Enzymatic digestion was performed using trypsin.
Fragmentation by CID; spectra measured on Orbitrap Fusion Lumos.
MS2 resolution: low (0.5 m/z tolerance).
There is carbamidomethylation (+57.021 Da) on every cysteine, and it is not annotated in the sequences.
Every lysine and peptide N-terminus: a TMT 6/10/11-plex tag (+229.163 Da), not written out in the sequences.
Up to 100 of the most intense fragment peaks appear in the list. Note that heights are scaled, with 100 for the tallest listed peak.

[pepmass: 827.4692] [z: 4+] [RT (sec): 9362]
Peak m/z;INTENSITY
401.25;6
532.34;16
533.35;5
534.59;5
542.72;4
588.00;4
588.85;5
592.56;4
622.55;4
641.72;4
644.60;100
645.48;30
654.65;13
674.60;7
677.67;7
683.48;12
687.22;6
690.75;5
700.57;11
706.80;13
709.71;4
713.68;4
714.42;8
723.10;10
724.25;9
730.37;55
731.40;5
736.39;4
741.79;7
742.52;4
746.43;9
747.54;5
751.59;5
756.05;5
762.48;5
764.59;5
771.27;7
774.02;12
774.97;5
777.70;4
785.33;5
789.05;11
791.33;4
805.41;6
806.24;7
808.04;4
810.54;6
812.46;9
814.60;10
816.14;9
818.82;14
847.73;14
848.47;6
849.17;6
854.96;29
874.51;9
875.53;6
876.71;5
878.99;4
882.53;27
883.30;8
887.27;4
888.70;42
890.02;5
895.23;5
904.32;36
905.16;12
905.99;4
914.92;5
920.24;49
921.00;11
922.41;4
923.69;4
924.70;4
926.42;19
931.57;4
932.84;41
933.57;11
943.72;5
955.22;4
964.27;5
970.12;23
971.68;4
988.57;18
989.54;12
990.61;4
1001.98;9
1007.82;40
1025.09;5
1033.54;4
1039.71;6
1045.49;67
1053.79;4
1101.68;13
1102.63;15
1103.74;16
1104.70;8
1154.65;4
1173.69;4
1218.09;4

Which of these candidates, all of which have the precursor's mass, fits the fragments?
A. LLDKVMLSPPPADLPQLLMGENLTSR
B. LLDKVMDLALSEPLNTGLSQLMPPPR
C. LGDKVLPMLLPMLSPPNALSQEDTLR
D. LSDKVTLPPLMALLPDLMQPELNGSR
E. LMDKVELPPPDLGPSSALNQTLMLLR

E fits best.

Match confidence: very strong, 99%
Labelled peaks: 401.25 = y3; 532.34 = y4; 533.35 = y4 13C; 644.60 = b7²⁺; 746.43 = y6; 747.54 = y6 13C; 847.73 = b11²⁺; 874.51 = y7; 875.53 = y7 13C; 904.32 = b12²⁺; 932.84 = b13²⁺; 988.57 = y8; 989.54 = y8 13C; 1101.68 = y9; 1103.74 = b17²⁺; 1154.65 = y10-H2O